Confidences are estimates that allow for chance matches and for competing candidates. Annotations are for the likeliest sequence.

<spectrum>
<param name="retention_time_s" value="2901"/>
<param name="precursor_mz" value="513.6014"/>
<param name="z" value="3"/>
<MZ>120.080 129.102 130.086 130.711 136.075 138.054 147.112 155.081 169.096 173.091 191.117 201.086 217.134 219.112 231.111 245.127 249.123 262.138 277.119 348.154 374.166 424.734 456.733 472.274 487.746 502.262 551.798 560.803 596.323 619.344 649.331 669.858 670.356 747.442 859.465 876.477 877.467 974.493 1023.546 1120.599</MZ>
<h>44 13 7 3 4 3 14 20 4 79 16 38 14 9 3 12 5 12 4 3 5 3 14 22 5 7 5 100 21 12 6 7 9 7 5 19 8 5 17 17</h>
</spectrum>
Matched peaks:
560.803  y9++
173.091  a2+
120.080  immonium F
201.086  b2+
472.274  y4+
596.323  y10++
876.477  y7+
1120.599  y9+
1023.546  y8+
191.117  int. FA-CO
217.134  int. PF-CO
147.112  y1+
129.102  y1-H2O+
245.127  int. PF
262.138  y2+
619.344  y5+
219.112  int. FA
670.356  y11++ M+1
747.442  y6+
130.086  y1-NH3+
669.858  y11++
502.262  int. PFEK
649.331  int. PFEKF
249.123  int. EF-CO
551.798  y9-H2O++
169.096  int. AP
277.119  int. EF
348.154  b3+
Shortlist:
* AEFAPFEKFPLDK - very high, 99%
Error: +0.4 ppm
Intensity explained: 87%
Bond coverage: 10 of 12
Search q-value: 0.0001
Observed mass: 1537.782 Da
Order not shown by the fragments: A1-E2, P10-L11

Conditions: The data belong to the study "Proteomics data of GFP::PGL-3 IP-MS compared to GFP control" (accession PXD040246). The analysed material came from Caenorhabditis elegans. Immunoprecipitation-mass spectrometry was used to identify protein components of PGL granules in heat-stressed Caenorhabditis elegans embryos. GFP::PGL-3 was pulled down with GFP-Trap beads from extracts of embryos grown at 26 °C and compared with a GFP-only control pull-down. Sample details: material: embryos; treatment: heat stress (26 °C); extract: GFP-Trap immunoprecipitation. Digestion was done with trypsin. The fragmentation method was HCD, and the measurements were made on Orbitrap Exploris 480.